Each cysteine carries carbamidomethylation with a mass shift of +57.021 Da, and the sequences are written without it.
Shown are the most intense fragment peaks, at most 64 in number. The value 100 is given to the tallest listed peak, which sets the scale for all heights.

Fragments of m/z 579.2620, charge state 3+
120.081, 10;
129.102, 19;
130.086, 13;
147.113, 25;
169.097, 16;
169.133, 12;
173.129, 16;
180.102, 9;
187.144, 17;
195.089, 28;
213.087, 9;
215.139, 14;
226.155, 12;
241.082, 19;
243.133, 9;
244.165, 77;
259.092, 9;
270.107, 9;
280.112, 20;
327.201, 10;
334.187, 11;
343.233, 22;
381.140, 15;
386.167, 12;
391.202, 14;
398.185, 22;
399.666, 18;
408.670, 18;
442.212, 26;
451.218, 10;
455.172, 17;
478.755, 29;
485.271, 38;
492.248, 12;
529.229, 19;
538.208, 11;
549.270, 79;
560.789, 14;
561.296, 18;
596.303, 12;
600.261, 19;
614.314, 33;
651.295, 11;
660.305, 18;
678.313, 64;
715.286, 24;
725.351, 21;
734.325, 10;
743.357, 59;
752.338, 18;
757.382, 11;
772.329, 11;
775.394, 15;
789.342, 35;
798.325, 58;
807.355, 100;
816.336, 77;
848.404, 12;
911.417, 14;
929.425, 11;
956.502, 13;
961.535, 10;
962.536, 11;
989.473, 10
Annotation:
* 129.102 = y(1)-H2O
* 130.086 = y(1)-NH3
* 147.113 = y(1)
* 187.144 = TI-CO internal
* 215.139 = TI internal
* 226.155 = y(2)-H2O
* 241.082 = EE-H2O internal
* 243.133 = IE internal
* 244.165 = y(2)
* 259.092 = EE internal
* 327.201 = y(3)-CH4SO
* 334.187 = b(3)-CH4SO
* 391.202 = y(3)
* 398.185 = b(3)
* 399.666 = b(7)-H2O 2+
* 408.670 = b(7) 2+
* 455.172 = HMAD internal
* 485.271 = y(5)-CH4SO
* 492.248 = y(4)
* 529.229 = b(4)
* 549.270 = y(5)
* 600.261 = b(5)
* 614.314 = y(6)-CH4SO
* 651.295 = b(6)-CH4SO
* 660.305 = y(6)-H2O
* 678.313 = y(6)
* 715.286 = b(6)
* 743.357 = y(7)-CH4SO
* 752.338 = b(7)-CH4SO
* 789.342 = y(7)-H2O
* 798.325 = b(7)-H2O
* 807.355 = y(7)
* 816.336 = b(7)
* 911.417 = b(8)-H2O
* 929.425 = b(8)
Putative peptide: LM[Oxidation]HMADTIEEGTM[Oxidation]PK
Conf.: 0.90
Other candidates: LMHM[Oxidation]ADTIEEGTM[Oxidation]PK (0.05)
The fragments leave the site open.
Modified residues: oxidation on M2 and oxidation on M13; Chemical formula: C71H118N18O26S3; Theoretical neutral mass: 1734.7627 Da; Error: +0.9 ppm; Explained intensity: 71%; Bonds covered: 12 of 14; From protein: Guanine nucleotide-binding protein G(t) subunit alpha-1 (Gnat1, P20612); Observed mass: 1734.764 Da; Order not fixed by the main ion series: L1-H3

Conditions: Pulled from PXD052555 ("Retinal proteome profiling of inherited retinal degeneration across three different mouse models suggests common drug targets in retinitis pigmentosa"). Source species: Mus musculus. Sample conditions: material: retina; genotype: wild type; health: healthy; time: postnatal day 38; setting: dark rearing to postnatal day 28, then cyclic light rearing for 9 days; sex: male. The sample was digested using trypsin. Fragment spectra were generated by HCD and measured on Q Exactive.